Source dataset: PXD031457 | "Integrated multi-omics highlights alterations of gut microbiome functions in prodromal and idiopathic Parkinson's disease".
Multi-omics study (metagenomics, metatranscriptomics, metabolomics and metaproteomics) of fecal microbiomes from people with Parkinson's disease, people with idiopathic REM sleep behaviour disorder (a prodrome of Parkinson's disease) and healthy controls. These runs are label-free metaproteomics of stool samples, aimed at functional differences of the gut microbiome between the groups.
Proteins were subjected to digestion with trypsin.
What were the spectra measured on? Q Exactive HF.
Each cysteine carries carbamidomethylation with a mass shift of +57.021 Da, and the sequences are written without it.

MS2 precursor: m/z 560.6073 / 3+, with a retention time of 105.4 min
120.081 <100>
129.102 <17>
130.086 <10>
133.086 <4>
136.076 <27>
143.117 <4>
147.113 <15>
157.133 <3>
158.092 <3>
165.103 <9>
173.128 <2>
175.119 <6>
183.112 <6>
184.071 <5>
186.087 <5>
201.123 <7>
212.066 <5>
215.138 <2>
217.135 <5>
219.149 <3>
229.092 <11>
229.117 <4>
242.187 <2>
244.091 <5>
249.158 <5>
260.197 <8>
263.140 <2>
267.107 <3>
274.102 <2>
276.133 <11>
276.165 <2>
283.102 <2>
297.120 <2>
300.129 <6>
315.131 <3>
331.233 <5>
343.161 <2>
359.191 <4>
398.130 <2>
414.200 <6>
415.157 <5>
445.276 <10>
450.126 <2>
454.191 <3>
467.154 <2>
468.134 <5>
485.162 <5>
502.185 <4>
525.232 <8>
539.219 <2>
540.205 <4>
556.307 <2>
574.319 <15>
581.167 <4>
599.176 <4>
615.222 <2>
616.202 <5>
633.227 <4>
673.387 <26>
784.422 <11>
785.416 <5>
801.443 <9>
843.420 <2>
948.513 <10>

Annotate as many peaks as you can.
147.113,y1
260.197,y2
331.233,y3
445.276,y4
574.319,y5
673.387,y6
801.443,y7
948.513,y8
229.092,b2
300.129,b3
415.157,b4
502.185,b5
633.227,b6
129.102,y1-H2O
130.086,y1-NH3
242.187,y2-H2O
556.307,y5-H2O
784.422,y7-NH3
212.066,b2-NH3
283.102,b3-NH3
398.130,b4-NH3
485.162,b5-NH3
615.222,b6-H2O
616.202,b6-NH3
158.092,internal NA-CO
186.087,internal NA
201.123,internal VE-CO
229.117,internal VE
244.091,internal EN
274.102,internal ADS
276.133,internal FQ
297.120,internal ENA-H2O
315.131,internal ENA
343.161,internal VEN
414.200,internal VENA
120.081,F immonium

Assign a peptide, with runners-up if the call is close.
NNADSMVFQVENALK, probability 99%

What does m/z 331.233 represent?
The signal at m/z 331.233 corresponds to y3, namely the last 3 residues (ALK), charge 1+.

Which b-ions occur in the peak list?
b2, b3, b4, b5 and b6.

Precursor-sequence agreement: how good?
Calc. m/z 560.6068, error +1.0 ppm.

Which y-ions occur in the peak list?
y1, y2, y3, y4, y5, y6, y7 and y8.